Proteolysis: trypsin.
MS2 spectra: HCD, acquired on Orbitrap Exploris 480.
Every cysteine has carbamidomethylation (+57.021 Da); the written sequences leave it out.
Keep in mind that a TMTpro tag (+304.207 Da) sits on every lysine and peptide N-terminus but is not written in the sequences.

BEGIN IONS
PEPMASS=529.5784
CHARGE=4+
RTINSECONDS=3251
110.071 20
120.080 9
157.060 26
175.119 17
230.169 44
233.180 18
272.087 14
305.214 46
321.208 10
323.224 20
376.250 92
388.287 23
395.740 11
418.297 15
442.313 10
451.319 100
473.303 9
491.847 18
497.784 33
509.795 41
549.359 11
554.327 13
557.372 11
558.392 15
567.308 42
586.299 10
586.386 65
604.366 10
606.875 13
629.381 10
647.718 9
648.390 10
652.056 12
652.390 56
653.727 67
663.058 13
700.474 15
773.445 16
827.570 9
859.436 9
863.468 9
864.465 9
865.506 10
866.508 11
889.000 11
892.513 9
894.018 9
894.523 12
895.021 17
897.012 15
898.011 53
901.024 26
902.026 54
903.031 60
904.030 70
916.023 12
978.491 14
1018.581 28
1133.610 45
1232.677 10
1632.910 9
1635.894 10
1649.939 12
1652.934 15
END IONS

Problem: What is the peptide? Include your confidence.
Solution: LRSEIDN[+0.9840]VKK
Confidence: confident

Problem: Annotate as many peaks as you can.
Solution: whole tag = 305.21, b4²⁺ = 395.74, b1 = 418.30, y2²⁺ = 442.31, y1 = 451.32, y3²⁺ = 491.85, b6²⁺ = 509.80, y4²⁺ = 549.36, b2-NH3 = 557.37, b7²⁺ = 567.31, y5²⁺ = 606.88, b4-NH3 = 773.45, b6 = 1018.58, b7 = 1133.61, b8 = 1232.68

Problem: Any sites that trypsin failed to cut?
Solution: Missed cleavage count: 2; located after R2 and K9.

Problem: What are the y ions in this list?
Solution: y1, y2, y3, y4 and y5.